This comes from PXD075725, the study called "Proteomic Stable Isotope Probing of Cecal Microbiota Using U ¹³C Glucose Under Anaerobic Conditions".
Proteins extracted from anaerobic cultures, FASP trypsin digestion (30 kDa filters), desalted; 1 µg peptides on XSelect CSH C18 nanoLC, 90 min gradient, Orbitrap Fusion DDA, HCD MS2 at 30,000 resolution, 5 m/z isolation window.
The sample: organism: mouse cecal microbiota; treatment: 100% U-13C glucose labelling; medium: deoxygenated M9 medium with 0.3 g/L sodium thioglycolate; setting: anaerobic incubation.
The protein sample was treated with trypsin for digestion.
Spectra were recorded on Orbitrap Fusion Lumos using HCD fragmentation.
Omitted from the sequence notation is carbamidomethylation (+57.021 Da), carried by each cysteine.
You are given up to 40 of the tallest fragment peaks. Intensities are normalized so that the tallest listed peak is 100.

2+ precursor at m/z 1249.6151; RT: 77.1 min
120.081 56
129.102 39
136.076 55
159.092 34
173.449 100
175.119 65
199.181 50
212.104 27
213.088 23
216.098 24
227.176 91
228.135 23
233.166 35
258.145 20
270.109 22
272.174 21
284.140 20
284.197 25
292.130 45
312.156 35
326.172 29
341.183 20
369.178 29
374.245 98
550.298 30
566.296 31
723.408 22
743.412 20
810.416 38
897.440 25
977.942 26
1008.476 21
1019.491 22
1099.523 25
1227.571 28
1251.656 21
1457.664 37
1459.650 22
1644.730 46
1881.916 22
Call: LIFIGPDVWTEENSSPYFVER - 0.90
PTMs: none
Formula: C117H168N26O35
Error: -0.4 ppm
Matched intensity: 52%
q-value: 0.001
Precursor neutral mass: 2497.216 Da
Order not fixed by the main ion series: I4-G5, P6-W9, T10-E11, E12-S14, P16-Y17, F18-E20
Peak assignments:
120.081 56 immonium F
129.102 39 n/a
136.076 55 immonium Y
159.092 34 immonium W
173.449 100 n/a
175.119 65 y1
199.181 50 a2
212.104 27 n/a
213.088 23 internal-PD
216.098 24 n/a
227.176 91 b2
228.135 23 n/a
233.166 35 n/a
258.145 20 n/a
270.109 22 internal-GPD
272.174 21 n/a
284.140 20 n/a
284.197 25 n/a
292.130 45 n/a
312.156 35 internal-PDV
326.172 29 n/a
341.183 20 n/a
369.178 29 internal-GPDV
374.245 98 b3
550.298 30 y4
566.296 31 n/a
723.408 22 n/a
743.412 20 n/a
810.416 38 y6
897.440 25 y7
977.942 26 y16^2+
1008.476 21 n/a
1019.491 22 n/a
1099.523 25 n/a
1227.571 28 y10
1251.656 21 n/a
1457.664 37 y12
1459.650 22 n/a
1644.730 46 n/a
1881.916 22 n/a